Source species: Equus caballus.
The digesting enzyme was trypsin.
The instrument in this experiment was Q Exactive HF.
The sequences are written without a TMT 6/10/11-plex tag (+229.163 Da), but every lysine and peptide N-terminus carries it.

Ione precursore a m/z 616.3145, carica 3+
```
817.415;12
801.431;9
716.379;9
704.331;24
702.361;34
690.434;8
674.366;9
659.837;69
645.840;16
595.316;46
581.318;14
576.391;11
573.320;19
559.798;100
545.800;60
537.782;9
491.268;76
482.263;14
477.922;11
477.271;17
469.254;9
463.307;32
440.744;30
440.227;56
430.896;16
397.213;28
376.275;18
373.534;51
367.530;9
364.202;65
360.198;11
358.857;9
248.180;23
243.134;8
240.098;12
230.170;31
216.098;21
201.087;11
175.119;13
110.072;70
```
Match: TNQEVTQISQEGQR (prob. 0.90)
Elemental formula: C72[13C]4H128N23[15N]O29 | Precursor error: -9.0 ppm | Backbone bonds with an ion: 7 of 13 | From protein: Trifunctional enzyme subunit alpha, mitochondrial (HADHA, F6TVY8) | Residues: 111-124 | Organism: Equus caballus | Precursor neutral mass: 1845.922 Da | Order not shown by the fragments: T1-Q3, T6-Q7, S9-E11, G12-Q13
Peak identities: b4 = 702.361, whole tag = 230.170, y6 = 704.331, b3 = 573.320, y1 = 175.119, y7 = 817.415, y3 = 360.198, b5 = 801.431, a4 = 674.366